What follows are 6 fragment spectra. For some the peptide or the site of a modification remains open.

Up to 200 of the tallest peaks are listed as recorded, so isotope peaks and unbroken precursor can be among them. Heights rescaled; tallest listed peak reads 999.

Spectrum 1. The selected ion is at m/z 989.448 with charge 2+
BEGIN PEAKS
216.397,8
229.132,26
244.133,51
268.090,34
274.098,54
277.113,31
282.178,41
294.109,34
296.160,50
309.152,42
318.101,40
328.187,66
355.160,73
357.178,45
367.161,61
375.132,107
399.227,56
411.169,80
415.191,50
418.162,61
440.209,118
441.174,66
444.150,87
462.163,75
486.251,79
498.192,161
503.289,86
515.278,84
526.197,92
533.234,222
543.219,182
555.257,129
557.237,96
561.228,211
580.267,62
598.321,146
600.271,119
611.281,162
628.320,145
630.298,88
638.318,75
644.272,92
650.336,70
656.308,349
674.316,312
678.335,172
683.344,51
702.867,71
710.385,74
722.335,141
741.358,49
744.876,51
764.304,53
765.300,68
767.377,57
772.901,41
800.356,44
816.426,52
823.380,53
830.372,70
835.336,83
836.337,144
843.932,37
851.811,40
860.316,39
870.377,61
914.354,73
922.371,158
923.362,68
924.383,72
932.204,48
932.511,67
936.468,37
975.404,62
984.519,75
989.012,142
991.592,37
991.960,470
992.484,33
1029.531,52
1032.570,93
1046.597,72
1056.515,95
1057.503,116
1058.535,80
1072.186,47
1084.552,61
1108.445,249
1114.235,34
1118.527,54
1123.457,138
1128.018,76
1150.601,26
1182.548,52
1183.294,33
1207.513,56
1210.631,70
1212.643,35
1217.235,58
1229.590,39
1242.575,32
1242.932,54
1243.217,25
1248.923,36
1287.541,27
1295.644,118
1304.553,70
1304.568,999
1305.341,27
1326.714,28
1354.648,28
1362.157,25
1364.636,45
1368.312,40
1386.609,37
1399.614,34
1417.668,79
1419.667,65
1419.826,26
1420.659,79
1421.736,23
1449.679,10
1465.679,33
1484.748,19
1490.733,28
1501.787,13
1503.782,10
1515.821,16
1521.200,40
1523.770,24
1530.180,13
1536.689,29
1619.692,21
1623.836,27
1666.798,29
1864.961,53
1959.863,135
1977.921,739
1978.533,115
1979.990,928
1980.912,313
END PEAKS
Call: GMEGSVLPVWSAHGEGYMA
Estimated confidence: 0.99
PTMs: none
Stretches of unproven order: G1-G4, H13-E15, G16-A19
Peak assignments:
  375.132 b4
  441.174 y4
  444.150 b5-18
  462.163 b5
  533.234 a6
  543.219 b6-18
  561.228 b6
  656.308 b7-18
  674.316 b7
  678.335 PVWSAH internal
  764.304 y7
  835.336 y8
  922.371 y9
  1056.515 b10
  1108.445 y10
  1207.513 y11
  1304.568 y12
  1417.668 y13

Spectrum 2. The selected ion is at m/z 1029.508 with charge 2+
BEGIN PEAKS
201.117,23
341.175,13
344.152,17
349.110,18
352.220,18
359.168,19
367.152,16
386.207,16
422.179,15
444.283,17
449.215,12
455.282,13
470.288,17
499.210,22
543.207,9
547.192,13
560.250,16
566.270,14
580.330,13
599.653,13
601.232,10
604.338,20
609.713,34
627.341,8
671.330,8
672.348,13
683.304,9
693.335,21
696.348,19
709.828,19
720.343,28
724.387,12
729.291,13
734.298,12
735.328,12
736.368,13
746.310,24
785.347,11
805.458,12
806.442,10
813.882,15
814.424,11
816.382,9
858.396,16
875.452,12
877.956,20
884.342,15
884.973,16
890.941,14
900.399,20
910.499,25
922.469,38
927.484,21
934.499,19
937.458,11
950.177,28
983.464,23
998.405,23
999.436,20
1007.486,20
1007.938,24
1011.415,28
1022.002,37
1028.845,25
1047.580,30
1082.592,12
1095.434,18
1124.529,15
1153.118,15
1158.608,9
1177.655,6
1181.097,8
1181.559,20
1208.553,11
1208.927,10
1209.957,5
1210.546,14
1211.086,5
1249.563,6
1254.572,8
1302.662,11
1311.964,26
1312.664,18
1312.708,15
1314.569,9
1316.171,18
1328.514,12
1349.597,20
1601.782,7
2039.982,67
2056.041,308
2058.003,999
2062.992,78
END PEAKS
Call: ESTQNWHQLENIGNFIK
Estimated confidence: 0.40
Peak assignments:
  543.207 b5-17
  729.291 b6-17
  746.310 b6
  805.458 y7
  934.499 y8
  1011.415 b8
  1047.580 y9
  1124.529 b9
  1158.608 y10-17
  1312.708 y11
  1349.597 b11-18
  2058.003 p

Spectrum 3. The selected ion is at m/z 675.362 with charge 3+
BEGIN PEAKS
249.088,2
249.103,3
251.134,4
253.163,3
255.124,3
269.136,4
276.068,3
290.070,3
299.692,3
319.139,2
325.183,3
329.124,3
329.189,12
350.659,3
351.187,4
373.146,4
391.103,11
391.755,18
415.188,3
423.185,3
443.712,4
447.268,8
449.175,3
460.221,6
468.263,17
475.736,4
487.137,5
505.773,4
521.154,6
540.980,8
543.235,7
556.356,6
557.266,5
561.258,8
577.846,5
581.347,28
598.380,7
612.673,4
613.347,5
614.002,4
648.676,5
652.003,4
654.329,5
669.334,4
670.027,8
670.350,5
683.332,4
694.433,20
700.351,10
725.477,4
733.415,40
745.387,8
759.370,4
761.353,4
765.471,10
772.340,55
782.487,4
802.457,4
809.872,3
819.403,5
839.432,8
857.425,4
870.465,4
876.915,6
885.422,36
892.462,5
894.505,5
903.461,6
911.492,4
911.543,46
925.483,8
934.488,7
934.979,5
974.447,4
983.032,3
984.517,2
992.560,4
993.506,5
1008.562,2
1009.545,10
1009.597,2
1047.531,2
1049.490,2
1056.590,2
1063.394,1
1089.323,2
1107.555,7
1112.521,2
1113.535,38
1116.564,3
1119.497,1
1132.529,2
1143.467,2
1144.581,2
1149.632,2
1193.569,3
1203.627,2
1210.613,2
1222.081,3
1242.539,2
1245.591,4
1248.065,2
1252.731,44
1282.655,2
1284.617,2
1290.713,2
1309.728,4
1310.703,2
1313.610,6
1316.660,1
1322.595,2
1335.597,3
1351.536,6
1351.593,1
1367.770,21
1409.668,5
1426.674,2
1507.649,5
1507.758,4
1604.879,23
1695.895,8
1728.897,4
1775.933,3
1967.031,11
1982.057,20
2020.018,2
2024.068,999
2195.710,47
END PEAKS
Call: GMTNRPDLIDEALLRPGR
Estimated confidence: 0.90
PTMs: none
Stretches of unproven order: T3-P6, I9-D10, L14-R15, P16-G17
Peak assignments:
  299.692 y5^2
  329.189 y3
  391.755 y7^2
  447.268 y8-18^2
  468.263 y4-17
  543.235 b5-17
  557.266 b10^2
  581.347 y5-17
  598.380 y5
  612.673 y16^3
  694.433 y6-17
  765.471 y7-17
  772.340 b7
  782.487 y7
  802.457 y14-17^2
  839.432 b15-18^2
  857.425 a8
  885.422 b8
  894.505 y8-17
  911.543 y8
  925.483 b17^2
  1008.562 y9-18
  1009.545 y9-17
  1113.535 b10
  1252.731 y11
  1313.610 b12
  1367.770 y12
  1409.668 b13-17
  1426.674 b13
  1695.895 b15
  1775.933 b16-17
  1967.031 y17
  2024.068 p

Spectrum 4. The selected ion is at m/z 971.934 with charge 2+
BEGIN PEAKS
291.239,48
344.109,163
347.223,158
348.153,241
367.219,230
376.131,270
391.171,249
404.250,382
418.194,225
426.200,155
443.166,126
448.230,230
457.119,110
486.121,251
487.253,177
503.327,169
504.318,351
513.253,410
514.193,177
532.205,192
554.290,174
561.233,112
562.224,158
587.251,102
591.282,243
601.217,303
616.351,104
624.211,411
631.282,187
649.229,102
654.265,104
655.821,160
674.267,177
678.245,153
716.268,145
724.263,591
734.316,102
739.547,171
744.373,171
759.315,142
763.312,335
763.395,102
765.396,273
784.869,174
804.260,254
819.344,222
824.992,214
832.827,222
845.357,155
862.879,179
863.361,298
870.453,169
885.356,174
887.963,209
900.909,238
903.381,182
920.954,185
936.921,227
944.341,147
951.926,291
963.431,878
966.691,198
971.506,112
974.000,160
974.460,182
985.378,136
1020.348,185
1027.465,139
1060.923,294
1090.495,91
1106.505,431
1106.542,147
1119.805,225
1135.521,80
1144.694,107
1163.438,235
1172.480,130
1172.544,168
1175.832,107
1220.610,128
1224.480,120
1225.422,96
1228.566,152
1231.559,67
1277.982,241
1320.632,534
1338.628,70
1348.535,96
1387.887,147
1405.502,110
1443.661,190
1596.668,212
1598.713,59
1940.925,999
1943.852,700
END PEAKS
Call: AFEC[Carbamidomethyl]DTLDNNEMVASVK
Estimated confidence: 0.99
PTMs: carbamidomethylation on C4
Stretches of unproven order: A1-F2, C4-D5, D8-N10, E11-M12, A14-K17
Peak assignments:
  348.153 b3
  404.250 y4
  503.327 y5
  616.351 y6-18
  724.263 b6
  763.395 y7
  819.344 b7-18
  862.879 y15^2
  963.431 p-17^2
  974.460 y9-17
  1106.505 y10
  1163.438 b10-17
  1320.632 y12

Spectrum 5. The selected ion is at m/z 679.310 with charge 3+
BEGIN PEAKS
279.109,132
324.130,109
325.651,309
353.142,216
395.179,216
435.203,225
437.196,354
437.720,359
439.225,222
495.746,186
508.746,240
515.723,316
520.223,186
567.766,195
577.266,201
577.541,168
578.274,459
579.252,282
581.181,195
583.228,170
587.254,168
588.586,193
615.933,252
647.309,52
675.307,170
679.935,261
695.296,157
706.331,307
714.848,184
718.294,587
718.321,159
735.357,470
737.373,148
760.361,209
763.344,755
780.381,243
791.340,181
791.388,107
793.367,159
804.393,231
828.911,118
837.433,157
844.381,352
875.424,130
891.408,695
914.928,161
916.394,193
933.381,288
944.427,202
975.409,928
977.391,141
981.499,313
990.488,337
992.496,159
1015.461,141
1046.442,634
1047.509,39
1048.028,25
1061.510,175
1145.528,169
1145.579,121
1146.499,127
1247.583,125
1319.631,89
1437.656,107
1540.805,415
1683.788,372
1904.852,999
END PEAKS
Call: GHEGPVWQVAWAHPMYGN
Estimated confidence: 0.99
PTMs: none
Stretches of unproven order: G1-E3, G4-V6, H13-M15, Y16-N18
Peak assignments:
  324.130 b3
  353.142 y3
  395.179 WAH internal
  437.196 b8-18^2
  495.746 b9^2
  577.266 b6
  718.294 y6
  735.357 a7
  763.344 b7
  891.408 b8
  914.928 b16-18^2
  975.409 y8
  990.488 b9
  1046.442 y9
  1061.510 b10
  1145.528 y10
  1247.583 b11
  1437.656 b13-18
  1683.788 b15

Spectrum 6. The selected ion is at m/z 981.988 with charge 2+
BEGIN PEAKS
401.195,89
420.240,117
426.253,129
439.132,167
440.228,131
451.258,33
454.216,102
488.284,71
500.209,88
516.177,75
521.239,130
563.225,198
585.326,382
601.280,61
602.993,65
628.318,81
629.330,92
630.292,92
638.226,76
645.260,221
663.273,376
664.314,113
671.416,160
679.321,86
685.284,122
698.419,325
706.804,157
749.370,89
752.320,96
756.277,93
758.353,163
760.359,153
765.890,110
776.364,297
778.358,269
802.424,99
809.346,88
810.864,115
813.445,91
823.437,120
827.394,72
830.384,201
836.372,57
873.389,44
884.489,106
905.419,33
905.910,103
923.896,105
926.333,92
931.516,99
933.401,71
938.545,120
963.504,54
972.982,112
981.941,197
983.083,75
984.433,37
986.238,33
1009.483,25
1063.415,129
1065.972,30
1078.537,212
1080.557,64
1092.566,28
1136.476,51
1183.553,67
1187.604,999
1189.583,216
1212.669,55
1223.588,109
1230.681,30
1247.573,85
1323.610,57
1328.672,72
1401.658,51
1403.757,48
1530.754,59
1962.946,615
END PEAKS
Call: MPGFETIPYNDLPALER
Estimated confidence: 0.90
PTMs: none
Stretches of unproven order: M1-F4, E5-T6, P8-N10, A14-R17
Peak assignments:
  488.284 y4
  585.326 y5
  645.260 b6-18
  663.273 b6
  698.419 y6
  758.353 b7-18
  765.890 y13^2
  776.364 b7
  813.445 y7
  972.982 p-18^2
  1187.604 y10
  1530.754 y13

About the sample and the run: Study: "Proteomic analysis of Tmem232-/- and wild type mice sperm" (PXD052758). Taxon: Mus musculus. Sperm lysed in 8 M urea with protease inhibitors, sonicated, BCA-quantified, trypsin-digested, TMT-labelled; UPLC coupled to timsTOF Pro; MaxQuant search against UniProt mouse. Proteolysis was carried out with trypsin. MS used: timsTOF Pro. Fragments with a clear isotope pattern were recalculated as singly charged ions.